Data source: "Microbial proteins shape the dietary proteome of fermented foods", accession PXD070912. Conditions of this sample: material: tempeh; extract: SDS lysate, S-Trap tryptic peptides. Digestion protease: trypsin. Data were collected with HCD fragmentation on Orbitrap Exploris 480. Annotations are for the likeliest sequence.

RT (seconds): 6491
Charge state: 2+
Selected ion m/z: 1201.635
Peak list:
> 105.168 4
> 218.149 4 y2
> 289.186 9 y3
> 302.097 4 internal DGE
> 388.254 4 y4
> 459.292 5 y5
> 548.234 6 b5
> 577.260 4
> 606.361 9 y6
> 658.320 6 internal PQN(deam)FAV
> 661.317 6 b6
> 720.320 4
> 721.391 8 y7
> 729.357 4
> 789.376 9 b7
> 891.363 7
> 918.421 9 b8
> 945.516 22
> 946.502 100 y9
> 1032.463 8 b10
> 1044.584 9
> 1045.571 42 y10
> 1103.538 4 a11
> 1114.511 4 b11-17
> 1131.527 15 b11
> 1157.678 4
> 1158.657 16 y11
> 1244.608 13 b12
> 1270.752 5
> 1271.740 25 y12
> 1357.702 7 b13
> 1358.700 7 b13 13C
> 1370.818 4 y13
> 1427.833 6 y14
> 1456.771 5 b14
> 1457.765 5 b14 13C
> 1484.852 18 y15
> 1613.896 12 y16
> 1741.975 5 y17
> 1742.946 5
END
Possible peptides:
1. VFDGELQEGGVLIVPQN(deam)FAVAAK, very strong, 98%
Modified residues: deamidation on N17
Monoisotopic mass: 2401.2529 Da
Share of listed intensity explained: 85%
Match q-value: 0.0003
Residues whose order the peaks leave open: V1-E5, P15-Q16, A22-K23